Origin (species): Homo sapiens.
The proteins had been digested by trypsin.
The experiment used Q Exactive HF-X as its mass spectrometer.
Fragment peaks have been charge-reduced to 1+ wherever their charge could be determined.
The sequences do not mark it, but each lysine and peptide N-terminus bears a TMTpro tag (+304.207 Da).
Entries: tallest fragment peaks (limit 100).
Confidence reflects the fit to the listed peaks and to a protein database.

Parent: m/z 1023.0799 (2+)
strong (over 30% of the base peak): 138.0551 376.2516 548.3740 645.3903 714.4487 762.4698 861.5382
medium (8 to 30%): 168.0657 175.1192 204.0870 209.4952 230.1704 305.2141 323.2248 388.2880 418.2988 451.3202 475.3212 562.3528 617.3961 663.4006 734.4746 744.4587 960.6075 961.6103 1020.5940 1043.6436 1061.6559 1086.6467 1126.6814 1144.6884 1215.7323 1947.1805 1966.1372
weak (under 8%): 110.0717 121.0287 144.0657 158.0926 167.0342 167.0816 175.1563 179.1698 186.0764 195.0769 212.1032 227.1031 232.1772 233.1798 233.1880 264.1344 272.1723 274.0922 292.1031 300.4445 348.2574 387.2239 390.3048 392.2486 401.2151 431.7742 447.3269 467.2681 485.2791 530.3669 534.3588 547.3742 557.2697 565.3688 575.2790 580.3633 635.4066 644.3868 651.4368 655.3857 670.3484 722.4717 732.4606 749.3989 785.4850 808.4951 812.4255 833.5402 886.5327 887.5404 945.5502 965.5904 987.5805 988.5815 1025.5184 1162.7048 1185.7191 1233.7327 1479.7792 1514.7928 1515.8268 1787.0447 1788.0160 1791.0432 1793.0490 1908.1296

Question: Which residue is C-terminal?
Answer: Residue: lysine (K).

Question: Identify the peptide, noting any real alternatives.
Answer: AVSTVVVTTAPS[Phospho]PK
ID confidence: firm, 99%
Other possibilities: none found

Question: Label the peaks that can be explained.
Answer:
- y(1), 451.3202
- y(2), 548.3740
- y(4), 812.4255
- b(1), 376.2516
- b(2), 475.3212
- b(3), 562.3528
- b(4), 663.4006
- b(5), 762.4698
- b(6), 861.5382
- b(7), 960.6075
- b(8), 1061.6559
- b(9), 1162.7048
- b(10), 1233.7327
- y(2)-H2O, 530.3669
- y(3)-H3PO4, 617.3961
- y(4)-H3PO4, 714.4487
- y(5)-H3PO4, 785.4850
- y(6)-H3PO4, 886.5327
- y(7)-H3PO4, 987.5805
- y(8)-H3PO4, 1086.6467
- y(9)-H3PO4, 1185.7191
- b(4)-H2O, 645.3903
- b(5)-H2O, 744.4587
- b(8)-H2O, 1043.6436
- b(9)-H2O, 1144.6884
- b(10)-H2O, 1215.7323
- b(12)-H2O, 1479.7792
- a(1), 348.2574
- a(2), 447.3269
- a(3), 534.3588
- a(4), 635.4066
- a(5), 734.4746
- a(6), 833.5402
- internal-VSTV, 387.2239
- whole tag, 305.2141
- b(7) 13C, 961.6103

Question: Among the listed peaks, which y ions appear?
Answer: y1, y2 and y4.